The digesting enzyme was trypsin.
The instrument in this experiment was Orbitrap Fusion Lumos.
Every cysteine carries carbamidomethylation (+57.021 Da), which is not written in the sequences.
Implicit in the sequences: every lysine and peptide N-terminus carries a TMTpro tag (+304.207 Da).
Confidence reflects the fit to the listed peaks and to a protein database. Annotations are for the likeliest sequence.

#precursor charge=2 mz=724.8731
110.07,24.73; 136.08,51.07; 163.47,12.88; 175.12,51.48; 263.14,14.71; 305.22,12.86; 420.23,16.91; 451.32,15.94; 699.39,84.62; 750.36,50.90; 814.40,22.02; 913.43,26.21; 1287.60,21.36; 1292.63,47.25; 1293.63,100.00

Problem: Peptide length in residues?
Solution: 9 amino acid residues.

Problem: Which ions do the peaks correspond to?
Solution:
| m/z | ion |
|---|---|
| 175.12 | y1 |
| 699.39 | y5 |
| 814.40 | y6 |
| 750.36 | b4 |
| 913.43 | b5 |
| 420.23 | y3-NH3 |
| 263.14 | internal-YV |
| 136.08 | immonium Y |

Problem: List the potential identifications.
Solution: SNEDYVYVR, very high, 99%

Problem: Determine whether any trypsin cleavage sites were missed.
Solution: Missed cleavages: none.

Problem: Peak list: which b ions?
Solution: b4 and b5.

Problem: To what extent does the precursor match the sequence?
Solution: That is an error of +3.3 ppm, since the calculated m/z is 724.8707.